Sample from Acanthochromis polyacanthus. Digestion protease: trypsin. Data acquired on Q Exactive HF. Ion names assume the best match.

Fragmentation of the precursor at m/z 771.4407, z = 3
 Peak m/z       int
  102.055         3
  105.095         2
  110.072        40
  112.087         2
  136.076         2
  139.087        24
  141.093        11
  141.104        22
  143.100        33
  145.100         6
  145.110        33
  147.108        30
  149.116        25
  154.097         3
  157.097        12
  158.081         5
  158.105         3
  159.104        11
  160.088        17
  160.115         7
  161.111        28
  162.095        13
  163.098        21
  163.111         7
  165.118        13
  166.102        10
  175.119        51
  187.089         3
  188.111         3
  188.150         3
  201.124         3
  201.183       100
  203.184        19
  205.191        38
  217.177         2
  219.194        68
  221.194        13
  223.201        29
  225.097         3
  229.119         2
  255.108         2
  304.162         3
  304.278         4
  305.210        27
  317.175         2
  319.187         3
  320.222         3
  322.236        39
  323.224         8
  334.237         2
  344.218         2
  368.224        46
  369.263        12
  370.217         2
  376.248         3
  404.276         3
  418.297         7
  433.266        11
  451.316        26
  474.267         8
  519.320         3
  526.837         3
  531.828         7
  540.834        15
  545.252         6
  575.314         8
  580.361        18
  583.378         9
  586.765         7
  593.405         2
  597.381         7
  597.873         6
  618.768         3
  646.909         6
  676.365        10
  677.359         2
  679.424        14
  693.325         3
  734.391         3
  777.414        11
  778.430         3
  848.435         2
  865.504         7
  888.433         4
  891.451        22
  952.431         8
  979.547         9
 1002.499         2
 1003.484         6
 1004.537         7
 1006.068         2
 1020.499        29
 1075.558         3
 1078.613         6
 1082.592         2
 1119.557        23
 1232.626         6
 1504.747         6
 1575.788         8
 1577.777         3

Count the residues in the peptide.
The peptide is 17 residues long.

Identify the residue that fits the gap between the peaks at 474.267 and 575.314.
The observed gap, 101.047, agrees with the residue mass of threonine (T), 101.048.

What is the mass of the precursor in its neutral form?
Evaluating 3 × (m/z − 1.00728) gives 2311.300 Da.

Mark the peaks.
y1 +R (175.119), y2 +E (304.162), y4 +GI (474.267), y5 +T (575.314), y6 +T (676.365), y7 +T (777.414), y8 +N (891.451), y9 +E (1020.499), y10 +V (1119.557), y11 +I (1232.626), y15 (1504.747), y16 +A (1575.788), b1^2 +[iTRAQ8plex]-K[iTRAQ8plex] (369.263), b6^2 (540.834), b7^2 +I (597.381), b8^2 +V (646.909), y9-H2O (1002.499), y9-NH3 (1003.484), b6-H2O^2 (531.828), E immonium (102.055), R-NH3 immonium (112.087), intact tag (305.210)

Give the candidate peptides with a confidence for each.
* [iTRAQ8plex]-K[iTRAQ8plex]AGGGTIVENTTTGIER: almost certain
Probably co-isolated: [iTRAQ8plex]-QM[Oxidation]EQDHM[Oxidation]VNWVEK[iTRAQ8plex] [z=3] - y1 (451.316), y2 (580.361), y3 (679.424), y4 (865.504), b5 (952.431), y5 (979.547), y6 (1078.613)